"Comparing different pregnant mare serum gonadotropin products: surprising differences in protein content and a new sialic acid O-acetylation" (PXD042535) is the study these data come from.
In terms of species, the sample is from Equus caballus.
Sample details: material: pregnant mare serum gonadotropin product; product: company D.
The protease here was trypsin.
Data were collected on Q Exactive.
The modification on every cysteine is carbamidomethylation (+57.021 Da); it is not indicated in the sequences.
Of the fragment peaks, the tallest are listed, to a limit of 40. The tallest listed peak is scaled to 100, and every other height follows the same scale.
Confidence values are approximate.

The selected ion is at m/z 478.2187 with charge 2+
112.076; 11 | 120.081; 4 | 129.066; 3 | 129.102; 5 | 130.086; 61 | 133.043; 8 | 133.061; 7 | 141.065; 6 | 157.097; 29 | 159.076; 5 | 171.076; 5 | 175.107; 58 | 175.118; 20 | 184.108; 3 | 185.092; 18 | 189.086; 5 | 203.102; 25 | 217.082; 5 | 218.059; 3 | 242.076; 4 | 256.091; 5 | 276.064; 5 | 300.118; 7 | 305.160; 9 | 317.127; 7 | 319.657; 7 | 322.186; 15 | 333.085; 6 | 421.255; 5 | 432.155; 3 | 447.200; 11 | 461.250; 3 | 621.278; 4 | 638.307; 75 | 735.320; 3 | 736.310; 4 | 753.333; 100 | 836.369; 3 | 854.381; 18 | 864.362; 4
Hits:
1) TTDCGVFR | very high, 99%
Molecular formula: C39H62N12O14S; Intensity explained: 78%; Cleavages seen: 6 of 7; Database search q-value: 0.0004; Stretches of unproven order: C4-G5
Peak annotations: 120.081: imm(F) | 129.102: internal GV-CO | 133.043: imm(C(cam)) | 157.097: internal GV | 175.107: a2 | 175.118: y1 | 185.092: b2-H2O | 189.086: internal TD-CO | 203.102: b2 | 217.082: internal TD | 218.059: internal CG | 276.064: internal DC | 300.118: b3-H2O | 305.160: y2-NH3 | 317.127: internal CGV | 319.657: y5(2+) | 322.186: y2 | 333.085: internal DCG | 421.255: y3 | 432.155: internal DCGV | 461.250: y4-NH3 | 621.278: y5-NH3 | 638.307: y5 | 735.320: y6-H2O | 736.310: y6-NH3 | 753.333: y6 | 836.369: y7-H2O | 854.381: y7